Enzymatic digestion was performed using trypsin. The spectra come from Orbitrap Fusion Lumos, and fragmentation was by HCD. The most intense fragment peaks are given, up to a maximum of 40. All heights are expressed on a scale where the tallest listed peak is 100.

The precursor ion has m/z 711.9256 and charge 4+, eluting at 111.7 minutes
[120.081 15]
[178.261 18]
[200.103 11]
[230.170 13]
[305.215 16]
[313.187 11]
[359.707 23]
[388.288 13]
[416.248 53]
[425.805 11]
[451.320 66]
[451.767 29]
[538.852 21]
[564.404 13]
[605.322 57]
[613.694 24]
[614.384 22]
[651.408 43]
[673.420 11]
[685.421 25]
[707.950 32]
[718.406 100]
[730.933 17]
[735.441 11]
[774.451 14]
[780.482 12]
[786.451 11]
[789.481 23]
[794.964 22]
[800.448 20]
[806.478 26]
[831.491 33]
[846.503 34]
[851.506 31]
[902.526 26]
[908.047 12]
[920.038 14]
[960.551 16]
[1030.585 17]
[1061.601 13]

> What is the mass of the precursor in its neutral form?
The expression (m/z − 1.00728) × 4 evaluates to 2843.673 Da.

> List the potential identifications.
[TMTpro]-DNALLAQLIQDK[TMTpro]LDAYK[TMTpro], secure

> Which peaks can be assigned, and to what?
m/z 200.103: int AQ
m/z 305.215: intact tag
m/z 313.187: int LAQ
m/z 451.320: y1
m/z 605.322: b3
m/z 614.384: y2
m/z 673.420: y6(2+)
m/z 685.421: y3
m/z 718.406: b4
m/z 730.933: y7(2+)
m/z 786.451: y8-NH3(2+)
m/z 789.481: int IQDK[TMTpro]
m/z 794.964: y8(2+)
m/z 800.448: y4
m/z 831.491: b5
m/z 851.506: y9(2+)
m/z 902.526: b6
m/z 908.047: y10(2+)
m/z 1030.585: b7